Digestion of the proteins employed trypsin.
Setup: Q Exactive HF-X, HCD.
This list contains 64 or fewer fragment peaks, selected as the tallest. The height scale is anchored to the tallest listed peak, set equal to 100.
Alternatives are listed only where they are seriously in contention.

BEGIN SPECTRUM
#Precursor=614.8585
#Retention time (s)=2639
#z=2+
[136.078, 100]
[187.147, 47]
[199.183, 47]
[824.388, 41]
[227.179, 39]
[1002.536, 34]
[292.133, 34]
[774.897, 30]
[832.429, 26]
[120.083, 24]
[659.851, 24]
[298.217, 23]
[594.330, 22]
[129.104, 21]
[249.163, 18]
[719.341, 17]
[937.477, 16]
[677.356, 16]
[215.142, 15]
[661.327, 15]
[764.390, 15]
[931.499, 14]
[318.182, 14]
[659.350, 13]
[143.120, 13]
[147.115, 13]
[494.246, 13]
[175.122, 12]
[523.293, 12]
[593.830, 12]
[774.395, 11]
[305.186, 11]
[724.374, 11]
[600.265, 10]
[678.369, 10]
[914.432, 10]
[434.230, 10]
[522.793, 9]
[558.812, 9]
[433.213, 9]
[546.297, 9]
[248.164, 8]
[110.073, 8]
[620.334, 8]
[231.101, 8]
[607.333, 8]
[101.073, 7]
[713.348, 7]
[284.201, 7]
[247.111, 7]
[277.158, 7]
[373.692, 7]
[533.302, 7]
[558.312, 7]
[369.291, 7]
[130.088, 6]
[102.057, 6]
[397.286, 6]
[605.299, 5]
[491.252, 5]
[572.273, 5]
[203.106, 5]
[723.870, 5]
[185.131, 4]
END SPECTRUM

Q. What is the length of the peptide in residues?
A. Residue count: 12.

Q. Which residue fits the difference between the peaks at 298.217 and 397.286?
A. The gap comes to 99.069. The residue that fits is valine (V), residue mass 99.068.

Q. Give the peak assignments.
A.
  147.12 y1 +K
  248.16 y2 +T
  491.25 y5 +AGD
  605.30 y6 +N
  719.34 y7 +N
  832.43 y8 +L
  931.50 y9 +V
  1002.54 y10 +A
  558.31 y11^2 +L
  227.18 b2 +IL
  298.22 b3 +A
  397.29 b4 +V
  129.10 y1-18
  130.09 y1-17
  199.18 a2
  369.29 a4
  284.20 int LAV

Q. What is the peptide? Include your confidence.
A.
1) ILAVLNNAGDTK - near certain
Another precursor seems to contribute: GAYLYDIDGNK/2 at m/z 614.81, with b3 292.13, y3 318.18, y4 433.21, y5 546.30, y6 661.33, y7 824.39, y8 937.48